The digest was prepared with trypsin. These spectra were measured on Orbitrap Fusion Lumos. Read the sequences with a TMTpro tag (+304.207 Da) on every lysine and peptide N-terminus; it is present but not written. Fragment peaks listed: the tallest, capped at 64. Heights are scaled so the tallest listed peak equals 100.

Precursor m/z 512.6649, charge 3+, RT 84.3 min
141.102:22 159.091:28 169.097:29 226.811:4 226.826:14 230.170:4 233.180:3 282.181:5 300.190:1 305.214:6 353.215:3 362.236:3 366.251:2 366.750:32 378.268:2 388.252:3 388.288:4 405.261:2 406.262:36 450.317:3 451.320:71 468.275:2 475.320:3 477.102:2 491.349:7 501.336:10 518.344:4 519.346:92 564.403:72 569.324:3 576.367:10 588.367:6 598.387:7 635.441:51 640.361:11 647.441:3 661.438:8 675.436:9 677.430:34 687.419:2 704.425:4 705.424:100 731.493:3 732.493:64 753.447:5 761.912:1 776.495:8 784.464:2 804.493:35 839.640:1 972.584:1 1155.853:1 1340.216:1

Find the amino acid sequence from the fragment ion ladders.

Neutral precursor mass: 1534.973 Da, from m/z 512.6649 at charge 3+.

y series, reading in from the C-terminus, initial value water plus a proton (19.018):
y1 451.320: +432.302 = K(+304.21)
y2 564.403: +113.083 = L/I
y3 635.441: +71.038 = A
y4 732.493: +97.052 = P
Going from the last y ion to the whole peptide (MH+): 803.49 = a gap of unknown composition

From a start of one proton (1.007), the b ions read from the N-terminal end:
b1 406.262: +405.255 = T with the terminal +304.21
b2 519.346: +113.084 = L/I
b3 705.424: +186.078 = W
b4 804.493: +99.069 = V
b6 972.584: +168.091 = possibly A + P
From the final b ion to the whole peptide (MH+ minus water): 545.39 = possibly K(+304.21) + L/I

The peptide comes out as TLWVPALK, calculated mass 1534.973 Da. These steps cannot tell L from I.

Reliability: very strong
Ion assignments: 451.320 -> y1, 564.403 -> y2, 635.441 -> y3, 732.493 -> y4, 366.750 -> y4 2+, 406.262 -> b1, 519.346 -> b2, 705.424 -> b3, 804.493 -> b4, 972.584 -> b6, 501.336 -> b2-H2O, 687.419 -> b3-H2O, 378.268 -> a1, 491.349 -> a2, 677.430 -> a3, 776.495 -> a4, 141.102 -> internal-PA-CO, 169.097 -> internal-PA, 282.181 -> internal-PAL, 159.091 -> Imm-W, 305.214 -> tag ion